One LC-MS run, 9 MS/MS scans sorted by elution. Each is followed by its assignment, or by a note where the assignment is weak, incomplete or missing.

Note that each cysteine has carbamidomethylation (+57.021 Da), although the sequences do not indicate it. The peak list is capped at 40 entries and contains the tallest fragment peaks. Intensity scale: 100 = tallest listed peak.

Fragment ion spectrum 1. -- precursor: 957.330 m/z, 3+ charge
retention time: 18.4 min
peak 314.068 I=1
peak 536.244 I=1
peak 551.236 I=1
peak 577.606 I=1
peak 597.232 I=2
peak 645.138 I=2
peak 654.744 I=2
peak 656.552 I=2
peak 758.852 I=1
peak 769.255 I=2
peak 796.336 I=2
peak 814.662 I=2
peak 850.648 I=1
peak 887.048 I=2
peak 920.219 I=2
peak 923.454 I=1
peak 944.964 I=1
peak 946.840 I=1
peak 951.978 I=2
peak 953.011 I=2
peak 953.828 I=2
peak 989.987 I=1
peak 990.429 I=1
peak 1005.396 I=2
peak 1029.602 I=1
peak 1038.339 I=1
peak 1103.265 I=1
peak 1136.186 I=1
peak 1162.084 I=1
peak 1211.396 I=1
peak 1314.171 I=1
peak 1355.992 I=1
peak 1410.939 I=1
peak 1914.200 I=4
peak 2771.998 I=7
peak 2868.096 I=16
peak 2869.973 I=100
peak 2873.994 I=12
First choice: RYESY(ph)GMHSDDDANS(ph)DASSACSER [very low, 10%] or RYESYGMHS(ph)DDDANS(ph)DASSACSER [very low, 10%] or RYESY(ph)GMHS(ph)DDDANSDASSACSER [very low, 5%]
Neutral mass: 2868.968 Da
Marked peaks (top candidate):
- b4, 536.244
- y7, 796.336
- y21++, 1211.396
- precursor, 2869.973

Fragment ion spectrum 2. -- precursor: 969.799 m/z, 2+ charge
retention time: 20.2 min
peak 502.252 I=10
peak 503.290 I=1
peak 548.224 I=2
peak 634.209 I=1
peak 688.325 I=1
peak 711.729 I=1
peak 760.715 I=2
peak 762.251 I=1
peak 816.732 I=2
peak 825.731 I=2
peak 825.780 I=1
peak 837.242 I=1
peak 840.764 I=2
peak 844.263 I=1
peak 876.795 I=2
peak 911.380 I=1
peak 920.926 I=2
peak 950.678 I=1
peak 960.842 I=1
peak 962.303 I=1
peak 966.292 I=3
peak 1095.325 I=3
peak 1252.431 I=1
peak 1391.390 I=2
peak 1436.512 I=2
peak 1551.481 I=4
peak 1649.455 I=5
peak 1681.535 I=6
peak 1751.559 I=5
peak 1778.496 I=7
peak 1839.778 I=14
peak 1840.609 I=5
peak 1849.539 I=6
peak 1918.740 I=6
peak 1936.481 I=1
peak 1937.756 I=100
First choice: (pyro)-QY(ph)HESEEES(ph)EEEEAA [high, 95%]
Monoisotopic mass: 1937.5765 Da | Protein: Probable RNA-binding protein EIF1AD (EIF1AD, Q8N9N8) | Location: 151-165 | Neutral mass: 1937.583 Da | Order not fixed by the main ion series: Q1-E6, S9-E10
Marked peaks:
- y5, 548.224
- b11-H3PO4++, 711.729
- b11++, 760.715
- b12-NH3++, 816.732
- b6, 837.242
- b13-H3PO4++, 840.764
- y7, 844.263
- b7, 966.292
- b8, 1095.325
- b10, 1391.390
- b12-H3PO4, 1551.481
- b12, 1649.455
- b14-H3PO4, 1751.559
- b13, 1778.496
- b14, 1849.539

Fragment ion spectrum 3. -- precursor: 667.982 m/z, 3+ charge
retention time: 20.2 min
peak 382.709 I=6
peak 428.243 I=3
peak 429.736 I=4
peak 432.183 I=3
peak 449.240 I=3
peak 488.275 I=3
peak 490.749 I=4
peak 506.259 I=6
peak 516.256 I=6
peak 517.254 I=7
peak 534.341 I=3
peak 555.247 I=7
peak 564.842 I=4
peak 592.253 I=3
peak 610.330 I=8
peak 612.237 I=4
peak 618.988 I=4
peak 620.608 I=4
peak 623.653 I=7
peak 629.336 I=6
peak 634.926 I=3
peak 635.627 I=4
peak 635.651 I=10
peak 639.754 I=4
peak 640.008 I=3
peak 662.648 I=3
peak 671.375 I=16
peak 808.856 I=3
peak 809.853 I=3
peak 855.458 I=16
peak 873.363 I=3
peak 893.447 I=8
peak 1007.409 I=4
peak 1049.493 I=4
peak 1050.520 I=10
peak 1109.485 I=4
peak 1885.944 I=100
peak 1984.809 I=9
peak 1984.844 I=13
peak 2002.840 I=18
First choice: VRQPEGPESS(ph)PSPAGAVEK [high, 85%]
Monoisotopic mass: 2000.9204 Da | Protein: Killer cell lectin-like receptor subfamily G member 2 (KLRG2, A4D1S0) | Location: 38-56 | Neutral mass: 2000.924 Da | Order not fixed by the main ion series: V1-Q3, P4-E5, G6-P7, S9-S10, P11-S12, P13-K19
Marked peaks:
- b7++, 382.709
- y11-H3PO4++, 506.259
- y11++, 555.247
- b5, 610.330
- y7, 671.375
- y16++, 809.853
- y9, 855.458
- b8, 893.447
- b10-H3PO4, 1049.493
- y11, 1109.485

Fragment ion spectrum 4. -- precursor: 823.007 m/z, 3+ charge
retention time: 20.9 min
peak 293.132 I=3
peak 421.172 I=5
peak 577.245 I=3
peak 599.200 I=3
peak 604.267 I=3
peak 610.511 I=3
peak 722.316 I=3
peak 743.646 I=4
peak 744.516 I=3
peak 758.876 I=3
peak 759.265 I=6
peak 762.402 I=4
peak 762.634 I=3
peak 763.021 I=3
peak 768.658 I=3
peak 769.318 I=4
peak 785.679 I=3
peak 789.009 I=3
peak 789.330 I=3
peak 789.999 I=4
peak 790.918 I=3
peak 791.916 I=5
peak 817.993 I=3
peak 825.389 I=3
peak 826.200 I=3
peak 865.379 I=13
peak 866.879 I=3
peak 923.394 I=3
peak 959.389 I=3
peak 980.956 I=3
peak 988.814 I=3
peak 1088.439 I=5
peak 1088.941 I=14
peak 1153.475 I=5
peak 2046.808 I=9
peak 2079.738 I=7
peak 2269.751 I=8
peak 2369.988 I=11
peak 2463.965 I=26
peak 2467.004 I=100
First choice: YQEDSDPERSDY(ph)EEQQLQK [low, 50%] or YQEDSDPERS(ph)DYEEQQLQK [very low, 5%]
Neutral mass: 2465.999 Da
Marked peaks (top candidate):
- b3, 421.172
- y13++, 865.379
- y17++, 1088.439
- y16, 2046.808
- b16, 2079.738
- precursor, 2467.004

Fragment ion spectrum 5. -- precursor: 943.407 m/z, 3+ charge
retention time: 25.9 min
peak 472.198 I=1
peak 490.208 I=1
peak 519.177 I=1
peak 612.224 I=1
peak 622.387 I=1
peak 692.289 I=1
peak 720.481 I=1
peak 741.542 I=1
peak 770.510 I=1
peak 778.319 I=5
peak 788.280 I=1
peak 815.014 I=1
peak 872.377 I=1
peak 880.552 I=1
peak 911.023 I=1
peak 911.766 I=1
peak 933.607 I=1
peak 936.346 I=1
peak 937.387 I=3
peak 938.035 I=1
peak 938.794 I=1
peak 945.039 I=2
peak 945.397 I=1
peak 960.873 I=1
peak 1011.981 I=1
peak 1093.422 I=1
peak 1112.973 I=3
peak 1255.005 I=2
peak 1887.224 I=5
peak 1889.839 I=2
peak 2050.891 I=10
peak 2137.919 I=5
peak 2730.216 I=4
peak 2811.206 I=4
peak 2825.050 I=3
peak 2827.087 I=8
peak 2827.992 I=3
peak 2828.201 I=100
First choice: VDSSTNSSPSPQQSESLS(ph)PAHTSDFR [very low, 20%] or VDSSTNSSPSPQQSESLSPAHTS(ph)DFR [very low, 10%] or VDSSTNSSPS(ph)PQQSESLSPAHTSDFR [very low, 10%] or VDSSTNSSPSPQQSES(ph)LSPAHTSDFR [very low, 5%]
Neutral mass: 2827.199 Da
Marked peaks (top candidate):
- b5-H2O, 472.198
- b5, 490.208
- b8, 778.319
- precursor-H2O+++, 937.387
- b10-NH3, 945.397
- y20++, 1112.973
- y18, 2050.891
- y19, 2137.919
- precursor, 2828.201

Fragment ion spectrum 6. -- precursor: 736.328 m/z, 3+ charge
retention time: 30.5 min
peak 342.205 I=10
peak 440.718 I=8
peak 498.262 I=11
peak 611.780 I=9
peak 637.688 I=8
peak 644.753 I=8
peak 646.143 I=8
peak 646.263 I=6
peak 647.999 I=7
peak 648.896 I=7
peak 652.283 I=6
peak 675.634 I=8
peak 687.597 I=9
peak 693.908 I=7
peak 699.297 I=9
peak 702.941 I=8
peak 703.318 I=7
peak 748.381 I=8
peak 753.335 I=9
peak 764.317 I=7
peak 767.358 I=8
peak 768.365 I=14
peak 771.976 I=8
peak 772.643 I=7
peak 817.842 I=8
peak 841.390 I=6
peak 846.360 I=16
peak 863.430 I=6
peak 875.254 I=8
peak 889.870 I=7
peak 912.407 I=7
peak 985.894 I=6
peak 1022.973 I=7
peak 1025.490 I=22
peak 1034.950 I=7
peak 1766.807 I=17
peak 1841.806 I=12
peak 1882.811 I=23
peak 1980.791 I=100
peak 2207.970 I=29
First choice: LIDSSGS(ph)ASVLTHSS(ph)SGNSLK [very low, 5%] or LIDSSGSAS(ph)VLTHSS(ph)SGNSLK [very low, 5%] or LIDSSGS(ph)ASVLTHSSS(ph)GNSLK [very low, 5%] or LIDSSGSAS(ph)VLTHSSS(ph)GNSLK [very low, 5%]
Neutral mass: 2205.962 Da
Marked peaks (top candidate):
- b3, 342.205
- y15++, 817.842
- y16++, 846.360
- y17++, 889.870
- y19-H3PO4, 1882.811
- y19, 1980.791

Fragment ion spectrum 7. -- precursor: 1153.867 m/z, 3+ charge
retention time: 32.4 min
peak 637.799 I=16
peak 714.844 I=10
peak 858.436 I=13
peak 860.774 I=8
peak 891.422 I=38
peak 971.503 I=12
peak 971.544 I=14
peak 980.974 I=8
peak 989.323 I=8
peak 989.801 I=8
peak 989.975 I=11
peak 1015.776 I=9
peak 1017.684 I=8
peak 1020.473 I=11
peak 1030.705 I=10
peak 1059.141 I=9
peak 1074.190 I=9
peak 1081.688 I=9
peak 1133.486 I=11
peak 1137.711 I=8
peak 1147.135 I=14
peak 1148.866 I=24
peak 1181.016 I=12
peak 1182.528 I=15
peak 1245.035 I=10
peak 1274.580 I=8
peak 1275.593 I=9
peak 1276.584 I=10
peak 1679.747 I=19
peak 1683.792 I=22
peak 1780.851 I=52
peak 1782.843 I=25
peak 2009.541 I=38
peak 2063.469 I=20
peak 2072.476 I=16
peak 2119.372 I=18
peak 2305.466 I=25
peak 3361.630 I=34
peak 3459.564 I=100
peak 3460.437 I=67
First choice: APVSSTESVIQSNT(ph)PTPPPSQPLNETAEEESR [low, 45%] or APVSSTESVIQS(ph)NTPTPPPSQPLNETAEEESR [very low, 10%] or APVSSTESVIQSNTPT(ph)PPPSQPLNETAEEESR [very low, 5%]
Neutral mass: 3458.579 Da
Marked peaks (top candidate):
- y11++, 637.799
- b9, 858.436
- b10, 971.503
- y18-H2O++, 980.974
- y18++, 989.975
- y21++, 1181.016
- y22++, 1245.035
- y11, 1274.580
- y11 M+1, 1275.593
- b16, 1679.747
- y15, 1683.792
- y16, 1780.851

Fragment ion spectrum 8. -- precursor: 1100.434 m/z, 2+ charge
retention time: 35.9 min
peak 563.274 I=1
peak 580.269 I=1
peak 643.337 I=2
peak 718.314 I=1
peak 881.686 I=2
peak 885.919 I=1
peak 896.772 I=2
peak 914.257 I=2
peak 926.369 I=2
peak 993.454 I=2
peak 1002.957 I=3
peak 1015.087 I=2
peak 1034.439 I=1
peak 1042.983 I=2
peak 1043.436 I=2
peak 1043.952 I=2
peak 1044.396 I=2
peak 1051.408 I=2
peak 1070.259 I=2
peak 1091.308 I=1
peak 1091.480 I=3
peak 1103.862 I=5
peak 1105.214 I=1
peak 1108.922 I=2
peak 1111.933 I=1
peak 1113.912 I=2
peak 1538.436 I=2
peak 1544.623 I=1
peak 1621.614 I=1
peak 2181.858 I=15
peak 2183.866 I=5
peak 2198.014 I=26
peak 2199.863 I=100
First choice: EAEHLSS(ph)PWGESS(ph)PEELR [very low, 25%] or EAEHLS(ph)SPWGESS(ph)PEELR [very low, 10%] or EAEHLSS(ph)PWGES(ph)SPEELR [very low, 5%] or EAEHLSSPWGES(ph)S(ph)PEELR [very low, 5%]
Neutral mass: 2198.853 Da
Marked peaks (top candidate):
- b5, 580.269
- y5, 643.337
- precursor, 2199.863

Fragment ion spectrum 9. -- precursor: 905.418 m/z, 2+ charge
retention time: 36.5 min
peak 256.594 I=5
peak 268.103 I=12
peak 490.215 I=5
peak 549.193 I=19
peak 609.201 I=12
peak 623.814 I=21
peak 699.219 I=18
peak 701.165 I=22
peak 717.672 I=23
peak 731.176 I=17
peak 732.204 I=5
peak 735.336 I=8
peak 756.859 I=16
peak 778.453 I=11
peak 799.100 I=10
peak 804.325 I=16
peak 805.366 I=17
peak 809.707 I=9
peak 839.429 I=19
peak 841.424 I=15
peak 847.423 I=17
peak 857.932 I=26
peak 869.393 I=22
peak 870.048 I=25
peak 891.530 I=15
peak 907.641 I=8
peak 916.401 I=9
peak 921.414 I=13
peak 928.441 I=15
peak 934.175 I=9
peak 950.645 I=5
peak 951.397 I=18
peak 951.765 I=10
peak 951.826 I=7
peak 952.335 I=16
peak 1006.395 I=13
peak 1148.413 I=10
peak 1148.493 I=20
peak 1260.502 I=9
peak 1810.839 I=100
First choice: LSS(ph)TDDGYIDLQFKK [very low, 35%] or LSST(ph)DDGYIDLQFKK [very low, 25%] or LSSTDDGY(ph)IDLQFKK [very low, 20%] or LS(ph)STDDGYIDLQFKK [very low, 5%]
Protein: Transmembrane protein 230 (TMEM230, Q96A57) | Location: 22-36 | Neutral mass: 1808.821 Da
Marked peaks (top candidate):
- b6, 699.219
- y6, 778.453
- y13++, 805.366
- y7, 891.530
- b11, 1260.502

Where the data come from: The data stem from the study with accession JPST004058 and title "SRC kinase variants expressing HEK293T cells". Species of origin: Homo sapiens. The sample: strain: HEK293T; material: cell lysate; extract: TiO2 phosphopeptide enrichment; genotype: GFP only (control). The protease here was trypsin.